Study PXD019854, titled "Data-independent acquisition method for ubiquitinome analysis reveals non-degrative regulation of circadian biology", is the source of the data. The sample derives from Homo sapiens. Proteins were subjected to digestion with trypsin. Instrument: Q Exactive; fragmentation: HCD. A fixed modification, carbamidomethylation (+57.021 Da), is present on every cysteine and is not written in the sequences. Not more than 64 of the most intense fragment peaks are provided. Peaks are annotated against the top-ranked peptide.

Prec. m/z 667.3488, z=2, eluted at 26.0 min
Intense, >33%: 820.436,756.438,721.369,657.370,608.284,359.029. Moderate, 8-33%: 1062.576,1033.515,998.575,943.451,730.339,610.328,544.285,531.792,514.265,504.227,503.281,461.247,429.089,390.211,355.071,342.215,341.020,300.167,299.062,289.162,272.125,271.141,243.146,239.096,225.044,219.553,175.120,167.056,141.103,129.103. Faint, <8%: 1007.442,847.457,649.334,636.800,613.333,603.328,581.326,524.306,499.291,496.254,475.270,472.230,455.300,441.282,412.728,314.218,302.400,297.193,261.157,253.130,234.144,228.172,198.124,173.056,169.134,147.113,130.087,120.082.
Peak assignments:
- 756.438: y7-CH4SO
- 721.369: y6
- 820.436: y7
- 657.370: y6-CH4SO
- 608.284: y5
- 531.792: y8++
- 544.285: y5-CH4SO
- 461.247: y4
- 390.211: y3
- 514.265: b4
- 175.120: y1
- 998.575: y8-CH4SO
- 1062.576: y8
- 272.125: b3
- 289.162: y2
- 613.333: b5
- 496.254: b4-H2O
- 441.282: int(VK(+114.04)V)
- 581.326: y9++
- 455.300: int(K(+114.04)VI)
- 173.056: b2
Candidates: {"GDVK(+114.04)VIM(+15.99)ATNR": "very strong, 99%"}
Modifications: a diglycine remnant of ubiquitin on K4 and oxidation on M7 | Monoisotopic mass: 1332.6820 Da | Precursor mass error: +0.8 ppm | Explained intensity: 49% | Cleavages seen: 9 of 10 | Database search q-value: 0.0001 | Observed mass: 1332.683 Da | Residues whose order the peaks leave open: G1-D2